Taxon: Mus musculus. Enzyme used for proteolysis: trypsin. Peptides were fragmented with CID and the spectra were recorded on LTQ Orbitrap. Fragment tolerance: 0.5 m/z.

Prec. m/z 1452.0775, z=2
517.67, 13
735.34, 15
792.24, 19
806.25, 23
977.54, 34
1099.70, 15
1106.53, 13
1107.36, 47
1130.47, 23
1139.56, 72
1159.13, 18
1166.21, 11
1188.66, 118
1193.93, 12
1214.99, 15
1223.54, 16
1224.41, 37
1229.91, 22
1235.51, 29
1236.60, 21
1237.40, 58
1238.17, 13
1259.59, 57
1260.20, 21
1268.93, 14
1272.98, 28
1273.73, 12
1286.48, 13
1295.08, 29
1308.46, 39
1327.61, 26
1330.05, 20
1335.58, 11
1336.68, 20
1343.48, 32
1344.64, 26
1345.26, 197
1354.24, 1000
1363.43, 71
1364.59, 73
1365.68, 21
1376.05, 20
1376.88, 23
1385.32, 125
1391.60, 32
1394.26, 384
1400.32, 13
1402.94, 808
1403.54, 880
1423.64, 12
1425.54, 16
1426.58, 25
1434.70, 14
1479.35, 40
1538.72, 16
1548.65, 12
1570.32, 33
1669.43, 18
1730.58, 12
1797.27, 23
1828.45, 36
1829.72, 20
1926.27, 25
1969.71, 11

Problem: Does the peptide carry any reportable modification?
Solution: Yes. Reportable: phosphorylation on S14 and phosphorylation on S15.

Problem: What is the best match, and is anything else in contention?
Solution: SEAAAPHAAGGGLS(ph)S(ph)DEEEGTSSQAEAAR
P(correct): 98%

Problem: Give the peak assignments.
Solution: 806.25 (b9) | 1106.53 (y11) | 1188.66 (y24-H3PO4++) | 1235.51 (y12) | 1236.60 (y12 13C) | 1237.40 (y24++) | 1259.59 (y26-H3PO4++) | 1272.98 (y25++) | 1295.08 (y27-H3PO4++) | 1308.46 (y26++) | 1364.59 (y13) | 1365.68 (y13 13C) | 1403.54 (precursor-H3PO4++) | 1548.65 (y15-H3PO4)